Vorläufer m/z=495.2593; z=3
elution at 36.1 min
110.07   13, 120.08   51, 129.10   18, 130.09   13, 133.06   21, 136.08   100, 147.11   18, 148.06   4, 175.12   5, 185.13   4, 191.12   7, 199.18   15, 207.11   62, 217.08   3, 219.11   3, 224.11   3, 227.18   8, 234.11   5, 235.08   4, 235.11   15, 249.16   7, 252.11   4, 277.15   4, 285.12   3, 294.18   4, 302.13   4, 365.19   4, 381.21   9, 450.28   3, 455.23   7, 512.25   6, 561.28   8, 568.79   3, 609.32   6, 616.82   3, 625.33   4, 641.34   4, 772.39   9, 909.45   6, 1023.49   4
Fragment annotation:
147.11,y1
294.18,y2
381.21,y3
609.32,y5
772.39,y6
909.45,y7
455.23,y7²⁺
1023.49,y8
512.25,y8²⁺
568.79,y9²⁺
625.33,y10²⁺
235.11,b2
129.10,y1-H2O
130.09,y1-NH3
277.15,y2-NH3
616.82,y10-NH3²⁺
207.11,a2
199.18,internal-LL-CO
224.11,internal-NH-CO
227.18,internal-LL
252.11,internal-NH
365.19,internal-LNH
110.07,immonium H
120.08,immonium F
136.08,immonium Y
Possible sequences:
1. AYLLNHYLDSFK [confident, 99%]
Monoisotopic mass: 1482.7507 Da
Mass error: +3.6 ppm
Cleavages seen: 9 of 11
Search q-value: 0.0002
Organism: Roseburia intestinalis
Measured neutral mass: 1482.756 Da
Stretches of unproven order: A1-Y2, L8-D9

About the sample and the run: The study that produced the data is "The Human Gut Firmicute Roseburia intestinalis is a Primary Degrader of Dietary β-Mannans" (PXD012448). Sample origin: Roseburia intestinalis L1-82. The study asks how the gut Firmicute Roseburia intestinalis degrades dietary β-mannans. Cultures grown on YCFA with glucose or acetylated galactoglucomannan (AcGGM) as sole carbon source were compared by label-free proteomics of gel-fractionated proteins. Recorded for this sample: strain: L1-82; genome: PRJNA30005; medium: YCFA with 0.5% acetylated galactoglucomannan; time: mid-exponential phase. Digestion of the proteins employed trypsin. Which instrument and fragmentation? Q Exactive and HCD.